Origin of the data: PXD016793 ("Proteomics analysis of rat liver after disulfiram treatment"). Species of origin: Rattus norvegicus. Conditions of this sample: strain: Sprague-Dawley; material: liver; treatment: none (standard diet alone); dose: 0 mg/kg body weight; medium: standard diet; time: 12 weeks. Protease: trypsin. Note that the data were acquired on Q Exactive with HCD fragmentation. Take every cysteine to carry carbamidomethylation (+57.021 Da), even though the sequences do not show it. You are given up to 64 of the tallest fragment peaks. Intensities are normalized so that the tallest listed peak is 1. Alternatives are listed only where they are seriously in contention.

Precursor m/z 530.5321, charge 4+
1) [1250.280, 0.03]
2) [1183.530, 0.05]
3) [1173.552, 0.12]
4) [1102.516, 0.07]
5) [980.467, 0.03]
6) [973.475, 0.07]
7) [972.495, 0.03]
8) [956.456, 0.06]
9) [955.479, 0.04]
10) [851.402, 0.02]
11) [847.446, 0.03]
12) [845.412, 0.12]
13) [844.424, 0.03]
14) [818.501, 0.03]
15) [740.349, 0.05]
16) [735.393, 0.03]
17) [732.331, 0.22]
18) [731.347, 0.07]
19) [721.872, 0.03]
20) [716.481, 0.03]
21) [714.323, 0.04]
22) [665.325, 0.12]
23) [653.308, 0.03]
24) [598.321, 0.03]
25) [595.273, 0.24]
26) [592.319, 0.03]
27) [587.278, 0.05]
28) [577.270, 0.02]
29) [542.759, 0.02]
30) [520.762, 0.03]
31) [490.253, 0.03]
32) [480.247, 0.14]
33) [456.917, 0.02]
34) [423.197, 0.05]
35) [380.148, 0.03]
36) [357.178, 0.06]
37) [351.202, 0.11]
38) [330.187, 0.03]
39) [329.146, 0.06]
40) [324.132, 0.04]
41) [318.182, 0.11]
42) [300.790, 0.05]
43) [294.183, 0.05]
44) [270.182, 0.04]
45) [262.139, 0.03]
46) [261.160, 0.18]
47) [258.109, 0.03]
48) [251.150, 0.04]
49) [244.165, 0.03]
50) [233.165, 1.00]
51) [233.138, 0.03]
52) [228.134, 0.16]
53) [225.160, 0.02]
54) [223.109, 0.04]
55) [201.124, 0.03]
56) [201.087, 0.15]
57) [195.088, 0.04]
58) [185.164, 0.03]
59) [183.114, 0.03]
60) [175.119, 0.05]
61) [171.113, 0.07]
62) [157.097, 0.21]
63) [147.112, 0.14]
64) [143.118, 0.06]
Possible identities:
#1 GHEVVVLKPSVSFSYEVDK: very likely
Precursor mass error: -0.2 ppm | Intensity explained: 8% | Bond coverage: 8 of 18 | Observed mass: 2118.099 Da
Explained peaks: y1+ = 147.112 | b2+ = 195.088 | y2+ = 262.139 | b3+ = 324.132 | b4+ = 423.197 | y4+ = 490.253 | y5+ = 653.308 | y6+ = 740.349